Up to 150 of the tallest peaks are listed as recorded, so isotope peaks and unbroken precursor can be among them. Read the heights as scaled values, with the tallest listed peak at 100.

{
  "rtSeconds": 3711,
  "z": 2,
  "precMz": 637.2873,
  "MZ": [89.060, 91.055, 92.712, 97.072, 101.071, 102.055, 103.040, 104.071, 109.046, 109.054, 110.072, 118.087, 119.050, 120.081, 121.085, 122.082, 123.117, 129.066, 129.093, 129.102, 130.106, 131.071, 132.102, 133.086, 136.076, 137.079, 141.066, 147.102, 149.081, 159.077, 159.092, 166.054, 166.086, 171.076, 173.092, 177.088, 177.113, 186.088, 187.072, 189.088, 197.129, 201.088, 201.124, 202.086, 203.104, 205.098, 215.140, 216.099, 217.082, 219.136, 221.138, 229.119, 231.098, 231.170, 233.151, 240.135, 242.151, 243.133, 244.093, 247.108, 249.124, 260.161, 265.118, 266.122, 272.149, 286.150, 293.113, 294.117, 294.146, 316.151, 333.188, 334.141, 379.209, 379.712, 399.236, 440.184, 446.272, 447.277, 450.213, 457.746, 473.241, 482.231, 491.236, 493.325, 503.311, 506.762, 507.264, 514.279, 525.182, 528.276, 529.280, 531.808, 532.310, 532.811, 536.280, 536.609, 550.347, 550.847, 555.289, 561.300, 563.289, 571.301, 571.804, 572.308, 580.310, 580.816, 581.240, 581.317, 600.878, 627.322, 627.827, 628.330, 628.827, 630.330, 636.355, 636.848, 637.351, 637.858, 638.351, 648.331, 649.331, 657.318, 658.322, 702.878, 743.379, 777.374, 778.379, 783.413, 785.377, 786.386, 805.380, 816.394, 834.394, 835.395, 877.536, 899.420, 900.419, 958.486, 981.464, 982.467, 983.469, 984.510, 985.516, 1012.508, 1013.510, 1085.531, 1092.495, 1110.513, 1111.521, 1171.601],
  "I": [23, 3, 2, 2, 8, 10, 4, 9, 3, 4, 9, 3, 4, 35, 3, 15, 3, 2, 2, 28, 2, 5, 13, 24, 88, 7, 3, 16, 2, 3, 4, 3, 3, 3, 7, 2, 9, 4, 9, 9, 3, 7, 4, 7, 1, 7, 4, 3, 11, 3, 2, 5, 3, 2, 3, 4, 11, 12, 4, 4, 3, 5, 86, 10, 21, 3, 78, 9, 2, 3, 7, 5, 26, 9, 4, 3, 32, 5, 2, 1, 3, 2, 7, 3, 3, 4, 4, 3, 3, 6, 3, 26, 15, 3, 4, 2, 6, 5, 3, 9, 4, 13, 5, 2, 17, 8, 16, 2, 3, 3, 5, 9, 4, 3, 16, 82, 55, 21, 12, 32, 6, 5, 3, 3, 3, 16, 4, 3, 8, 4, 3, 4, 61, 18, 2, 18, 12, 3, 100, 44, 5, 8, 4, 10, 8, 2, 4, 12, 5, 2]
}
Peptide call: YEFGESDLRSA
Conf.: 99%
Could also be: n/a
Elemental formula: C55H80N14O21
Mass error: -1.7 ppm
Share of listed intensity explained: 48%
Cleavages seen: 9 of 10
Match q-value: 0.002
Protein match: Cytoplasmic dynein 1 heavy chain 1 (DYNC1H1, Q14204)
Protein's organism: Homo sapiens
Precursor neutral mass: 1272.560 Da
Residues the ladder does not order: S10-A11
Assignments: 102.06 = immonium E; 120.08 = immonium F; 121.09 = immonium F M+1; 136.08 = immonium Y; 137.08 = immonium Y M+1; 159.08 = y2-H2O+; 177.09 = y2+; 187.07 = internal GE; 189.09 = internal ES-CO; 201.12 = internal DL-CO; 205.10 = internal FG; 217.08 = internal ES; 229.12 = internal DL; 265.12 = a2+; 266.12 = a2+ M+1; 272.15 = y5-H2O++; 293.11 = b2+; 294.12 = b2+ M+1; 316.15 = internal SDL; 333.19 = y3+; 334.14 = internal EFG; 440.18 = b3+; 446.27 = y4+; 447.28 = y4+ M+1; 482.23 = y9-H2O++; 491.24 = y9++; 561.30 = y5+; 648.33 = y6+; 649.33 = y6+ M+1; 777.37 = y7+; 778.38 = y7+ M+1; 834.39 = y8+; 835.40 = y8+ M+1; 981.46 = y9+; 982.47 = y9+ M+1; 983.47 = y9+ M+2; 1092.50 = y10-H2O+; 1110.51 = y10+; 1111.52 = y10+ M+1

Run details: Sample from Homo sapiens. Recorded for this sample: strain: HMy2.C1R transfected with HLA-B*40:02; material: B lymphoblastoid cells; extract: HLA class I-bound peptides (W6/32 immunoaffinity, acid elution). The samples were not digested with a protease. Fragmentation: HCD; instrument: Q Exactive.